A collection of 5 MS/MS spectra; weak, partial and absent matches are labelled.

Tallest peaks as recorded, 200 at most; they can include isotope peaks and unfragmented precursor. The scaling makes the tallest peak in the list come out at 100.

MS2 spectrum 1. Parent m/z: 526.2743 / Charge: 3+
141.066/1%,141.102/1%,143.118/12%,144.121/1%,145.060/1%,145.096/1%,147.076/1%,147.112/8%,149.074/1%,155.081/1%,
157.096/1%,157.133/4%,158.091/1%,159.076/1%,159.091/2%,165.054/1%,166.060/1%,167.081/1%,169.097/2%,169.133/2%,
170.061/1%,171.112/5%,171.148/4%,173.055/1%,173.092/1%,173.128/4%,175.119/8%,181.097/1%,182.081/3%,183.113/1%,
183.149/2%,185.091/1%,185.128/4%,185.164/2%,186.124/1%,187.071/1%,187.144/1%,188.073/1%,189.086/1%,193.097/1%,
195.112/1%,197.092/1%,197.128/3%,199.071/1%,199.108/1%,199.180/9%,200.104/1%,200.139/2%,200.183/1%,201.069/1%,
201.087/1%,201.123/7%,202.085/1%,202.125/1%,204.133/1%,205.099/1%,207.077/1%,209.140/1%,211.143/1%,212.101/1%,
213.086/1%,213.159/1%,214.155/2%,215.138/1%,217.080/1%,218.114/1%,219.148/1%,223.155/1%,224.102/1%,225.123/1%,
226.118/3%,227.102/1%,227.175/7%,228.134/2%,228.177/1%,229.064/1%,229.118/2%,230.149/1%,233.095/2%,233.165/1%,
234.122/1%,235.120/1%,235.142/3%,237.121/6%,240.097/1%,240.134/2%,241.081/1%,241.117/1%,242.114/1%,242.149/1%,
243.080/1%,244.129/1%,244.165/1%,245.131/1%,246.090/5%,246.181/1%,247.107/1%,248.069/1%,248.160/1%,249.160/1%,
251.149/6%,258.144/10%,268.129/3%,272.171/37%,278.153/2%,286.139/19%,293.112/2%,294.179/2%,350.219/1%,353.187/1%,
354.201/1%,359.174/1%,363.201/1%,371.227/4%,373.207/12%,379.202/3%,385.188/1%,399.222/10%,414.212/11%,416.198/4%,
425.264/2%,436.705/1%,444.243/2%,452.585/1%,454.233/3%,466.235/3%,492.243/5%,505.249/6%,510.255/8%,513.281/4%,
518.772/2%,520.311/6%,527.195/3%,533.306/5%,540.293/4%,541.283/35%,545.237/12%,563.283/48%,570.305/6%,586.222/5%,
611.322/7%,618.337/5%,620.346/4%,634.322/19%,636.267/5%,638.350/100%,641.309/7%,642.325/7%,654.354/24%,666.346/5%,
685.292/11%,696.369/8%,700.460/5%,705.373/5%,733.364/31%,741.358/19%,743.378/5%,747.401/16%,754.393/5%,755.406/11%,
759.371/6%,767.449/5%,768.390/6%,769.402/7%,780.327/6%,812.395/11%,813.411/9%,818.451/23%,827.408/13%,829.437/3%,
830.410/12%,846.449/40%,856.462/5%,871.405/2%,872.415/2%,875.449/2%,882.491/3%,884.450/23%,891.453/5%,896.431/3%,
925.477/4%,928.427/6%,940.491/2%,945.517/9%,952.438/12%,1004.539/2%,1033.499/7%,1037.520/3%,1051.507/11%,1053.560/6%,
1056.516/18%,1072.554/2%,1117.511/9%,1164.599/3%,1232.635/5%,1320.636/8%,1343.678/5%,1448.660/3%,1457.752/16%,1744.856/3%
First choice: MQK[+27.9949]EITALAPSTMK
How sure: 65%
Alternative assignments: [+27.9949]-MQKEITALAPSTMK 25%
These differ only in where the modification sits.
Neutral mass: 1575.801 Da
Annotated peaks under the best match:
- 147.112: y1+
- 278.153: y2+
- 379.202: y3+
- 466.235: y4+
- 563.283: y5+
- 634.322: y6+
- 747.401: y7+
- 818.451: y8+
- 416.198: b3+
- 545.237: b4+
- 759.371: b6+
- 830.410: b7+
- 181.097: y3-H2O++
- 243.080: b2-NH3+
- 641.309: b5-NH3+
- 741.358: b6-H2O+
- 812.395: b7-H2O+
- 925.477: b8-H2O+
- 268.129: internal PST-H2O
- 286.139: internal PST
- 399.222: internal K[+27.9949]EI

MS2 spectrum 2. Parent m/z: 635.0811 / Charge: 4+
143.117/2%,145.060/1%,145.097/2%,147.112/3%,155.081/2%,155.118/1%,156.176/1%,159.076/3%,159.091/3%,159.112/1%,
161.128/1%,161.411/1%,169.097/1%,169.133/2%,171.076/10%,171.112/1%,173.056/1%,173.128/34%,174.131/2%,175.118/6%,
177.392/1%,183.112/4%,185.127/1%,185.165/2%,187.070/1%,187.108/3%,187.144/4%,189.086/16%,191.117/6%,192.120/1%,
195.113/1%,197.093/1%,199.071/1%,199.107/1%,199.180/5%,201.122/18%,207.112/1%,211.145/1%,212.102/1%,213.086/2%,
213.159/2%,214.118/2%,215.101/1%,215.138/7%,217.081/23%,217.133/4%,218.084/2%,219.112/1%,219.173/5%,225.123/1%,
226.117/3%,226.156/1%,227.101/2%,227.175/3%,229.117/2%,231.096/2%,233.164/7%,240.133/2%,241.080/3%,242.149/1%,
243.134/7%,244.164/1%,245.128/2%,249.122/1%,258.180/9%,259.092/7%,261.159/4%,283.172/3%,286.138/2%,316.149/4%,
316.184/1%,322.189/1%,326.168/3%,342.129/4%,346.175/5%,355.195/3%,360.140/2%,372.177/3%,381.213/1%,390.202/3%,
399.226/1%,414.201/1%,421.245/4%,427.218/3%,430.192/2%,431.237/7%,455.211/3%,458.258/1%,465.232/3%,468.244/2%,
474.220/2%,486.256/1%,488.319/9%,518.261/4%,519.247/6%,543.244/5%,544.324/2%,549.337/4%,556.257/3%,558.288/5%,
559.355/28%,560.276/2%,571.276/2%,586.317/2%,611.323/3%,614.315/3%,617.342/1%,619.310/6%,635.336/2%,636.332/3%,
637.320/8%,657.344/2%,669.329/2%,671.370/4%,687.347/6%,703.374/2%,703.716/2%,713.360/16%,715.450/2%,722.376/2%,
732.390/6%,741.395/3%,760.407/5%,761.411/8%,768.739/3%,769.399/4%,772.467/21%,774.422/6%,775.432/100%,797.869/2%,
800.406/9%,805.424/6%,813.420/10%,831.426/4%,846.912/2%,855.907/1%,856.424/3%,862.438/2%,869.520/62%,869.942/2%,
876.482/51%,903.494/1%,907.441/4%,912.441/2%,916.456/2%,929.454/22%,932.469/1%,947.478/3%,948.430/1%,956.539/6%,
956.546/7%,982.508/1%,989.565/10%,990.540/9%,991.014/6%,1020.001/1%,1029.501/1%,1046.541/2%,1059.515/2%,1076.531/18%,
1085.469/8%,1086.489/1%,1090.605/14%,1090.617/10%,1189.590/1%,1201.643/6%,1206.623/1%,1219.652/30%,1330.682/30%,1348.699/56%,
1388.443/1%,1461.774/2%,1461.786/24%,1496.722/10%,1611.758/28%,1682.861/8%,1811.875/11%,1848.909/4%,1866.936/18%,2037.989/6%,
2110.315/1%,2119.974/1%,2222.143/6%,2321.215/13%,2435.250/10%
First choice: none found
Neutral mass: 2536.295 Da

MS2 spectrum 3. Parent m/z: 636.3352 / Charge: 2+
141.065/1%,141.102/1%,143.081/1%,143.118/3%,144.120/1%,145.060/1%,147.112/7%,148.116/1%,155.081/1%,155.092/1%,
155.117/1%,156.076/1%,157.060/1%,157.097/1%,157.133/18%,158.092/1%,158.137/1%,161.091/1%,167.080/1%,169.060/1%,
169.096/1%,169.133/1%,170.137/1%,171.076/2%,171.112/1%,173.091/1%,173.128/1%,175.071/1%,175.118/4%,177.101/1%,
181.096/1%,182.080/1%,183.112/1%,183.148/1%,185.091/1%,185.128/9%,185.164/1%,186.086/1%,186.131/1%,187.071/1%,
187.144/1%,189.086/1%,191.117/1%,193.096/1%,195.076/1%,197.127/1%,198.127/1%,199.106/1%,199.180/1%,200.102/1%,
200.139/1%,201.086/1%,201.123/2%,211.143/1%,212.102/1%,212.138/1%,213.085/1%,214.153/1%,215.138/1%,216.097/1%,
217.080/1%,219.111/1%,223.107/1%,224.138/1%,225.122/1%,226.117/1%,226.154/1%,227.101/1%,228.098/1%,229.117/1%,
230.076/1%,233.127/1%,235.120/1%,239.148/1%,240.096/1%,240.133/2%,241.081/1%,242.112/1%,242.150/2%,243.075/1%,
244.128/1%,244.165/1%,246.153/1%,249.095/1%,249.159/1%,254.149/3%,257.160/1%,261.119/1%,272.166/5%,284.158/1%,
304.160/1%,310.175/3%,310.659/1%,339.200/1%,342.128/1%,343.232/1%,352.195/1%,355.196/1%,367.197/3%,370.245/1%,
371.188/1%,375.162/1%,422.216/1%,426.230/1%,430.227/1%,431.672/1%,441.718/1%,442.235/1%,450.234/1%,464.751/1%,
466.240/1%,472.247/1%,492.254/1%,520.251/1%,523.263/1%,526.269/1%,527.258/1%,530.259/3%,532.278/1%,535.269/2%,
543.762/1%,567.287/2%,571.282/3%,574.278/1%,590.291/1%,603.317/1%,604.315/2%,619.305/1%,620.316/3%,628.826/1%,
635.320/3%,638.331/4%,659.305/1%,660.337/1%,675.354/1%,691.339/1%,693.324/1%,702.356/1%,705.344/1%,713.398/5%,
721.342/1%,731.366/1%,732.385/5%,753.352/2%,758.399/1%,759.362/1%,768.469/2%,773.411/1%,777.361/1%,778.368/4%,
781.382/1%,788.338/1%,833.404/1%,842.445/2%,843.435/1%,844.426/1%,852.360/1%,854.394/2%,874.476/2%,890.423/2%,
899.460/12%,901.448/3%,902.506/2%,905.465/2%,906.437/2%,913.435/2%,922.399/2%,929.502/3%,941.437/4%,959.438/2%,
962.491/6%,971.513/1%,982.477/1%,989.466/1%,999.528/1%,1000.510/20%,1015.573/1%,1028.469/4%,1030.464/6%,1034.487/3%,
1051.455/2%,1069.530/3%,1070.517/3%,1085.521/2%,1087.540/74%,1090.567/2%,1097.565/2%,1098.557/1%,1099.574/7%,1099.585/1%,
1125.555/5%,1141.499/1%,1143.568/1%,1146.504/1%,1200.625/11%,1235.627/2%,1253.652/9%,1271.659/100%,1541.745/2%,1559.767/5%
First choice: ALSTGEK[+14.0157]GFGYK
How sure: 90%
Error: +0.1 ppm | Bonds covered: 11 of 11 | From protein: Peptidyl-prolyl cis-trans isomerase A (PPIA, P62937) | Protein positions: 38-49 | Neutral mass: 1270.656 Da
Annotated peaks:
- 147.112: y1+
- 310.175: y2+
- 367.197: y3+
- 571.282: y5+
- 713.398: y6+
- 842.445: y7+
- 899.460: y8+
- 450.234: y8++
- 1000.510: y9+
- 1087.540: y10+
- 1200.625: y11+
- 185.128: b2+
- 430.227: b5+
- 758.399: b8+
- 905.465: b9+
- 962.491: b10+
- 1125.555: b11+
- 441.718: y8-NH3++
- 1069.530: y10-H2O+
- 1070.517: y10-NH3+
- 535.269: y10-H2O++
- 254.149: b3-H2O+
- 355.196: b4-H2O+
- 371.188: b8-NH3++
- 157.133: a2+
- 244.165: a3+
- 1097.565: a11+
- 1271.659: p+
- 161.091: internal ST-CO
- 169.060: internal GE-H2O
- 171.076: internal ST-H2O
- 173.128: internal LS-CO
- 183.112: internal LS-H2O
- 187.071: internal GE
- 189.086: internal ST
- 200.139: internal K[+14.0157]G
- 201.123: internal LS
- 148.116: y1+ isotope
- 158.137: a2+ isotope
- 186.131: b2+ isotope

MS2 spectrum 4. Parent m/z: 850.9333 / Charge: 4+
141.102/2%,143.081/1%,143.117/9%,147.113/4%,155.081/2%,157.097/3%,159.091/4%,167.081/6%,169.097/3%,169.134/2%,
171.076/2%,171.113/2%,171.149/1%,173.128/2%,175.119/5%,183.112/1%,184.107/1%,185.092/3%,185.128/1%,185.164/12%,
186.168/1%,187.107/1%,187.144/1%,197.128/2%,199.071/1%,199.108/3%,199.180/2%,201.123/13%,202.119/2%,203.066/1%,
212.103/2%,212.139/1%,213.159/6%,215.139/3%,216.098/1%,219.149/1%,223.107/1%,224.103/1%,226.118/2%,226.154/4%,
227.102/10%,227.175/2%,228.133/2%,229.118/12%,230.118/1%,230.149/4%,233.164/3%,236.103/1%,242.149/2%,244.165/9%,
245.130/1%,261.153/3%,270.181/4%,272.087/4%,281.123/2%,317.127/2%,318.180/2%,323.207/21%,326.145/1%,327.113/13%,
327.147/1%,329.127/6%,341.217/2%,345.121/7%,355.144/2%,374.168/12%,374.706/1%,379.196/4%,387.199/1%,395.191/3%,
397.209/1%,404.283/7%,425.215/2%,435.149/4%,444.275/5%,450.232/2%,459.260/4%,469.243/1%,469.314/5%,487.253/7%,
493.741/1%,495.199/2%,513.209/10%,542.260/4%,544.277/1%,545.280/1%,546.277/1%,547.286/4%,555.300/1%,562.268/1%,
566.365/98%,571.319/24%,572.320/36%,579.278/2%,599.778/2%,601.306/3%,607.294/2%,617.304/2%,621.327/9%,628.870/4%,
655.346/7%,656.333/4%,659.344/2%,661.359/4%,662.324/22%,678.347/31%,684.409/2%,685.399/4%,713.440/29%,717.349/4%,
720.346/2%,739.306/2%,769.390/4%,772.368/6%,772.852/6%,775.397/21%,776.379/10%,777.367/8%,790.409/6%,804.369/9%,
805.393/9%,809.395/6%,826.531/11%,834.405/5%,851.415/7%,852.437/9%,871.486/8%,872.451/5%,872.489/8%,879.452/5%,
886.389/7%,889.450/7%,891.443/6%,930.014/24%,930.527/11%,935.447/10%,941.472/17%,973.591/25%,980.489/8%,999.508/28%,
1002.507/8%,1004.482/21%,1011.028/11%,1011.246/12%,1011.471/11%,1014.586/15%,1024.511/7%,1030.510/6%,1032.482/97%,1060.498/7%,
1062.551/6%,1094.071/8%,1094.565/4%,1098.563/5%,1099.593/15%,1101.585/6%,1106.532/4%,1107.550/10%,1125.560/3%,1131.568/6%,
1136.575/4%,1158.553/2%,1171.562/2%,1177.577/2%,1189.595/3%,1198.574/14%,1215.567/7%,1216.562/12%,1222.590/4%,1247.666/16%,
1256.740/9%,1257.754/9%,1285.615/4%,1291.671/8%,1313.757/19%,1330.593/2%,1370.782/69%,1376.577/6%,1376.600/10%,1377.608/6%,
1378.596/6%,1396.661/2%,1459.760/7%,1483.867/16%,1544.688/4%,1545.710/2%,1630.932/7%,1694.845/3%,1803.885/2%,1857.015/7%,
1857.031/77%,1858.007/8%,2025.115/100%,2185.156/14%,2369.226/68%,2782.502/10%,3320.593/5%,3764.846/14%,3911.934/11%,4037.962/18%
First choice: VESK[+14.0157]YGPPC[+57.0215]PSC[+57.0215]PAPEFLGGPSVFLFPPKPK
How sure: 85%
Error: +0.2 ppm | Bonds covered: 21 of 30 | From protein: Immunoglobulin heavy constant gamma 4 (IGHG4, P01861) | Protein positions: 98-128 | Neutral mass: 3399.704 Da
Annotated peaks:
- 147.113: y1+
- 244.165: y2+
- 469.314: y4+
- 566.365: y5+
- 713.440: y6+
- 826.531: y7+
- 973.591: y8+
- 1256.740: y11+
- 628.870: y11++
- 1313.757: y12+
- 1370.782: y13+
- 1483.867: y14+
- 1630.932: y15+
- 1857.031: y17+
- 2025.115: y19+
- 2185.156: y20+
- 2369.226: y22+
- 790.409: y22+++
- 229.118: b2+
- 621.327: b5+
- 678.347: b6+
- 775.397: b7+
- 872.451: b8+
- 1032.482: b9+
- 1216.562: b11+
- 1376.600: b12+
- 1544.688: b14+
- 772.852: b14++
- 226.154: y2-H2O+
- 871.486: y16-H2O++
- 379.196: b7-H2O++
- 1198.574: b11-H2O+
- 599.778: b11-H2O++
- 201.123: a2+
- 1004.482: a9+
- 141.102: internal PA-CO
- 143.117: internal LG-CO
- 155.081: internal GP
- 157.097: internal PS-CO
- 167.081: internal PS-H2O
- 169.097: internal PA
- 171.113: internal LG
- 185.092: internal PS
- 187.107: internal SV
- 199.108: internal PE-CO
- 212.103: internal GGP
- 212.139: internal SK[+14.0157]-H2O
- 227.102: internal PE
- 228.133: internal LGG
- 230.149: internal SK[+14.0157]
- 245.130: internal FP
- 318.180: internal FLG
- 323.207: internal PPK
- 327.113: internal C[+57.0215]PS-H2O
- 329.127: internal C[+57.0215]PA
- 345.121: internal C[+57.0215]PS
- 355.144: internal PPC[+57.0215]
- 374.168: internal PEF
- 395.191: internal PAPE
- 450.232: internal SK[+14.0157]YG
- 487.253: internal PEFL
- 513.209: internal PSC[+57.0215]PA
- 542.260: internal PAPEF
- 544.277: internal PEFLG
- 655.346: internal PAPEFL
- 1257.754: y11+ isotope
- 1377.608: b12+ isotope

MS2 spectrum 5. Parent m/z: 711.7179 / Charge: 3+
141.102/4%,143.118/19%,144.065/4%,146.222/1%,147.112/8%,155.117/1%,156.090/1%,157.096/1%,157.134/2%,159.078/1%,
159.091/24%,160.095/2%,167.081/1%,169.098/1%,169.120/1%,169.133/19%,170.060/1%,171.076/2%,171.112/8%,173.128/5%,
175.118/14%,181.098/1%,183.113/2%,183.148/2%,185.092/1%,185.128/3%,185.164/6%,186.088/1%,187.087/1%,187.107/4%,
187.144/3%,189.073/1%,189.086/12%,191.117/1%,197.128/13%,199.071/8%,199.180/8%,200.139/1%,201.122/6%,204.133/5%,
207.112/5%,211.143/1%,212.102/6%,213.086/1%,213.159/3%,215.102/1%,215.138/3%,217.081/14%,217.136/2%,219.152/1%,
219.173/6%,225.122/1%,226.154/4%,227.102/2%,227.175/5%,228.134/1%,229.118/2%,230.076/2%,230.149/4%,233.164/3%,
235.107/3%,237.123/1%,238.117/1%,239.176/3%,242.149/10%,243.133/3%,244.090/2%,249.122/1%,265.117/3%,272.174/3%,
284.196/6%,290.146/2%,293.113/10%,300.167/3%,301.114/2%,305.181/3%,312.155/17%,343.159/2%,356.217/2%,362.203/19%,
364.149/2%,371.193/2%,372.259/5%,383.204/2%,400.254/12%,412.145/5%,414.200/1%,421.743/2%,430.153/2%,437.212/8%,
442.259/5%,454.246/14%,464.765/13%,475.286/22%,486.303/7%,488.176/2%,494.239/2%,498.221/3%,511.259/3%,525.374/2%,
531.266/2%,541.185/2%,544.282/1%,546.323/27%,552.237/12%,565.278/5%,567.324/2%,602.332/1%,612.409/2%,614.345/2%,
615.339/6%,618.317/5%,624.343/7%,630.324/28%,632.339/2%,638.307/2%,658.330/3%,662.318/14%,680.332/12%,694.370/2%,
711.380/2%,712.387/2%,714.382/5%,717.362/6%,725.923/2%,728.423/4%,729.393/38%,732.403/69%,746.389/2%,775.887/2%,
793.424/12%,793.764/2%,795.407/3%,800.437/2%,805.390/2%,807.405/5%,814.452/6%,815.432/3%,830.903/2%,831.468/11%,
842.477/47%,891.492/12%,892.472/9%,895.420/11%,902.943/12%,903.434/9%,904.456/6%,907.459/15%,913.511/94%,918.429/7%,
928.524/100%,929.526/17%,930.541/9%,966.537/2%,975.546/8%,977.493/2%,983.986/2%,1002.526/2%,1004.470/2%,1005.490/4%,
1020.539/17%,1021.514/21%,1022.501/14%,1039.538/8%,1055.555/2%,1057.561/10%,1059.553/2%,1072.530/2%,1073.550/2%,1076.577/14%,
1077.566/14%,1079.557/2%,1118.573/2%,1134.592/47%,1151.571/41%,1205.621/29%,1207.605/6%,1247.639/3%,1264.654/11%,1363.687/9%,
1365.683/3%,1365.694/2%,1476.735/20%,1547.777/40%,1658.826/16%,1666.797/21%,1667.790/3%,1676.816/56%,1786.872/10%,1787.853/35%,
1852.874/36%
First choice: not identified
Neutral mass: 2132.132 Da

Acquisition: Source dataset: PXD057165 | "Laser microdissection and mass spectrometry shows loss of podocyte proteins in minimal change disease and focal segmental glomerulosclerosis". In terms of species, the sample is from Homo sapiens. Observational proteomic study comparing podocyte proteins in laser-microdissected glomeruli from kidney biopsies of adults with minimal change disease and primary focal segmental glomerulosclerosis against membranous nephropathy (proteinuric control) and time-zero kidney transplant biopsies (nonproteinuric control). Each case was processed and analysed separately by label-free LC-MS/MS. Conditions of this sample: material: kidney glomeruli (laser-microdissected, FFPE biopsy); clinical group: membranous nephropathy. Enzymatic digestion was performed using trypsin. Data acquired on Q Exactive.